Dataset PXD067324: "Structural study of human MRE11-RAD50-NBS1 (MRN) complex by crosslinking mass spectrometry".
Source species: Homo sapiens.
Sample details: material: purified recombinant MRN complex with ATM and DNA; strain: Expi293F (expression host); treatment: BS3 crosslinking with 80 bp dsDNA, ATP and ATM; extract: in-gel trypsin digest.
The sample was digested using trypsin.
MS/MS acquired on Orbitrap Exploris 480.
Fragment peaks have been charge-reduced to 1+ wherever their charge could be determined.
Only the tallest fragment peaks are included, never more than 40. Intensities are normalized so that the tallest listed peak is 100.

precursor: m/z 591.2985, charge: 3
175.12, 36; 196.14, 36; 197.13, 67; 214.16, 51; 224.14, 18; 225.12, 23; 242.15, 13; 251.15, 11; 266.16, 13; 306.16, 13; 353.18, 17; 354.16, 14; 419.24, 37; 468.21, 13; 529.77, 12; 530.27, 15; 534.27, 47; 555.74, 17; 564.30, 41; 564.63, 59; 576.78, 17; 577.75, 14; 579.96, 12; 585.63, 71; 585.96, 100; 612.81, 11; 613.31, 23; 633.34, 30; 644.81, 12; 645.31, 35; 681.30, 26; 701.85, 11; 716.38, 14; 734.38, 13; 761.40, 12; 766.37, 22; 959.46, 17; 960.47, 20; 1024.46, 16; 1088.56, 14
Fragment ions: [(175.12, "y1"), (214.16, "a2"), (224.14, "b2-H2O"), (225.12, "b2-NH3"), (242.15, "b2"), (306.16, "y2"), (353.18, "b3-H2O"), (354.16, "b3-NH3"), (419.24, "y3"), (534.27, "y4"), (612.81, "y10-CH4SO²⁺"), (633.34, "y5"), (644.81, "y10²⁺"), (716.38, "y6-CH4SO"), (959.46, "y8-CH4SO"), (960.47, "y8-CH4SO M+1")]
Call: QLELHKDQM[Oxidation]VDIMR [0.98]
Chemical formula: C74H126N22O24S2
Share of listed intensity explained: 36%
Backbone bonds with an ion: 7 of 13